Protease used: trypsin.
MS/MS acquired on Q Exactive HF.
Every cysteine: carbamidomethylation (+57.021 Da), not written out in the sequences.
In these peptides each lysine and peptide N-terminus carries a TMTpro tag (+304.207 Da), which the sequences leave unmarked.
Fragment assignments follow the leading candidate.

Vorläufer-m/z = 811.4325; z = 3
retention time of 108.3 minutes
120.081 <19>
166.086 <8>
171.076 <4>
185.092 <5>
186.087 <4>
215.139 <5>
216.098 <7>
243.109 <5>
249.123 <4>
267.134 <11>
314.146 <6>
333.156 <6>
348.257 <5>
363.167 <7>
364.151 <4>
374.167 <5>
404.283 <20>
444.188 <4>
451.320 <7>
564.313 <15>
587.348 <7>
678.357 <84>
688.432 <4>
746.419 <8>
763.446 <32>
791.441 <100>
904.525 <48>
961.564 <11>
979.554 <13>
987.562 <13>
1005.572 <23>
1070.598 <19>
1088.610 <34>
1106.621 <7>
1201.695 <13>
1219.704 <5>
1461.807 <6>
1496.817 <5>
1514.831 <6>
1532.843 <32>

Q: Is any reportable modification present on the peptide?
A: The answer is no.

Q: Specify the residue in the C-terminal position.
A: Phenylalanine, F.

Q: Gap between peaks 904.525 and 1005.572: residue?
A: For a gap of 101.047, the match is threonine (T), with residue mass 101.048.

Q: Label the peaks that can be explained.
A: {"166.086": "y1 +F", "267.134": "y2 +T", "404.283": "b1 +V", "564.313": "b2 +C", "678.357": "b3 +N", "791.441": "b4 +I", "904.525": "b5 +L", "1005.572": "b6 +T", "1106.621": "b7 +T", "1219.704": "b8 +L", "1461.807": "b10 +QN", "1532.843": "b11 +A", "249.123": "y2-18", "363.167": "y3-18", "364.151": "y3-17", "987.562": "b6-18", "1088.610": "b7-18", "1201.695": "b8-18", "1514.831": "b11-18", "763.446": "a4", "186.087": "internal NA", "215.139": "internal LT", "216.098": "internal NT", "243.109": "internal QN", "314.146": "internal QNA", "333.156": "internal NAF", "374.167": "internal TSAN", "120.081": "imm. F"}

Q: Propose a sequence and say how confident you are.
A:
1. VCNILTTLQNAFITSANTF [0.99]

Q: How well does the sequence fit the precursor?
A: The m/z should be 811.4320 in theory, so the error is +0.6 ppm.